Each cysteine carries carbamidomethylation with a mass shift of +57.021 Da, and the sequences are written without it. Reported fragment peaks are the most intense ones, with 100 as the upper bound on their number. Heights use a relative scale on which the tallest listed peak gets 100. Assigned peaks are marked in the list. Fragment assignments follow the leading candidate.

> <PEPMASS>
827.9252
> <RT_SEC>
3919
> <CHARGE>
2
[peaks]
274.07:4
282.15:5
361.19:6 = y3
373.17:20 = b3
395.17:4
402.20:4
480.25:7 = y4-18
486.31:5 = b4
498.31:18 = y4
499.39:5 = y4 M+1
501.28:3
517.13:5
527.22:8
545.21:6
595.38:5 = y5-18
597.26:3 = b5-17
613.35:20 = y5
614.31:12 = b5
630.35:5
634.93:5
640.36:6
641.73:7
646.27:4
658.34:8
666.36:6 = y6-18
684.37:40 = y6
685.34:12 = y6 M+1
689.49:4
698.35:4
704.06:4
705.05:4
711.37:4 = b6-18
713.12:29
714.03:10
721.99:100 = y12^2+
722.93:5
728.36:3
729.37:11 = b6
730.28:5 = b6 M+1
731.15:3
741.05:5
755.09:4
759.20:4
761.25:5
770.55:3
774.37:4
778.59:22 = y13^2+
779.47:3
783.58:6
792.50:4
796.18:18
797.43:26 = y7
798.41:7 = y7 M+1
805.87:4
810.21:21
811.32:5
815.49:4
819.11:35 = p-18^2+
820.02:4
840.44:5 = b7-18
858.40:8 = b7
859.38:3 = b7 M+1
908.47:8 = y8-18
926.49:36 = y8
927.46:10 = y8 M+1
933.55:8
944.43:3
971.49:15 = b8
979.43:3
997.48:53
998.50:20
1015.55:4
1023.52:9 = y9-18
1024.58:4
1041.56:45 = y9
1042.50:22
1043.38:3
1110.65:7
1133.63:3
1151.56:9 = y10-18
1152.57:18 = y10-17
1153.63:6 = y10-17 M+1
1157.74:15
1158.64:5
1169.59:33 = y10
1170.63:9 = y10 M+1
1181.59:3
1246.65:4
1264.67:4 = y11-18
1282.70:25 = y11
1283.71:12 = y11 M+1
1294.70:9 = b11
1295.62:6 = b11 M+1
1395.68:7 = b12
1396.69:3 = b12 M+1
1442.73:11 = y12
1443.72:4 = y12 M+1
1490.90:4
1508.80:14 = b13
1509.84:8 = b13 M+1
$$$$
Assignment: VLCLQDEIADHTLK - very strong, 99%
PTMs: only the fixed ones; Chemical formula: C71H119N19O24S; Calculated monoisotopic mass: 1653.8396 Da; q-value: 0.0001; Precursor neutral mass: 1653.836 Da; Order taken from the database: none

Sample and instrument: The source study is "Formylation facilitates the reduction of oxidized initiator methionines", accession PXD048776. The sample was sourced from Escherichia coli. The sample: method: C18 nanoLC, Orbitrap Fusion Lumos, positive mode, DDA CID. The proteins were cleaved with trypsin. The method of fragmentation was CID. Fragments were measured at unit resolution, so match them within 0.5 m/z.